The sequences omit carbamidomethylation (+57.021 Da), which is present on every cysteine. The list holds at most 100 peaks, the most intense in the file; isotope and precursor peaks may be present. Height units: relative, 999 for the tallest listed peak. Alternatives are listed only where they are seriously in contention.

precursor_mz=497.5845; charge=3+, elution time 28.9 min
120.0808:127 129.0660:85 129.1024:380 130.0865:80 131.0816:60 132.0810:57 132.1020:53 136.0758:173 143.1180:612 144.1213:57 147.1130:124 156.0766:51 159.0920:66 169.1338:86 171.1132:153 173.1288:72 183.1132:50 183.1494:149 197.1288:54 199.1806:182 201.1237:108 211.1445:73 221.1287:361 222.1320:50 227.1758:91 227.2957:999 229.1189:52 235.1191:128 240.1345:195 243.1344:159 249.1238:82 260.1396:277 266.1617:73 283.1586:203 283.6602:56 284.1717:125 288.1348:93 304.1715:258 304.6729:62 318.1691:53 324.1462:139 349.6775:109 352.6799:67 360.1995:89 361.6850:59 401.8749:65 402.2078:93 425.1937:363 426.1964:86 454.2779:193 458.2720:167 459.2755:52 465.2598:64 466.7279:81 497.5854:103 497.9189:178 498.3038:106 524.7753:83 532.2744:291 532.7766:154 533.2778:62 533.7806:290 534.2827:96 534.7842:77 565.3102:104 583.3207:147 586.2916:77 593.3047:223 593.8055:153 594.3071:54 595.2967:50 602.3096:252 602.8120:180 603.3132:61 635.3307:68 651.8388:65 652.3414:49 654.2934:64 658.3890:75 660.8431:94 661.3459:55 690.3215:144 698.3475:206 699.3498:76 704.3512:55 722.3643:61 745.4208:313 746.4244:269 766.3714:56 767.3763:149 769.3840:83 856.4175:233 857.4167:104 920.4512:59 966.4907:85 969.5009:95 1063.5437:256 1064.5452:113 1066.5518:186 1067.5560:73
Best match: TWHPLSADEGLHK
Probability correct: 0.99
PTMs: none
Chemical formula: C67H99N19O20
Theoretical neutral mass: 1489.7314 Da
Share of listed intensity explained: 42%
Bonds covered: 10 of 12
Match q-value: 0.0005
Organism: Homo sapiens
Termini: one end was not made by the enzyme
Residues whose order the peaks leave open: T1-W2, G10-L11
Matched peaks:
ion	m/z
y1-H2O	129.10
y1-NH3	130.09
y1	147.11
W immonium	159.09
a2	260.14
y2-H2O	266.16
y5-H2O 2+	283.16
y5-H2O 2+ 13C	283.66
y2	284.17
b2	288.13
b5 2+	318.17
y6 2+	349.68
b6-H2O 2+	352.68
b6 2+	361.69
y11 3+	401.87
y11 3+ 13C	402.21
b3	425.19
b3 13C	426.20
y4	454.28
prec 3+	497.59
prec 3+ 13C	497.92
y10-H2O 2+	524.78
y10 2+	533.78
internal WHPL	534.28
y5-H2O	565.31
y5	583.32
y11-H2O 2+	593.30
y11-H2O 2+ 13C	593.81
y11-H2O 2+ 13C2	594.31
y11 2+	602.31
y11 2+ 13C	602.81
y11 2+ 13C2	603.31
b5	635.33
y6	698.35
y6 13C	699.35
b6-H2O	704.35
b6	722.36
y7	769.38
y8	856.42
y8 13C	857.42
y9	969.50
y10	1066.55
y10 13C	1067.56

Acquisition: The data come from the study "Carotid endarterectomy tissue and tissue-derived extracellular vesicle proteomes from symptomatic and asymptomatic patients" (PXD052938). The origin of the sample is Homo sapiens. The enzyme used for digestion was trypsin. Measured on Orbitrap Exploris 480 (HCD).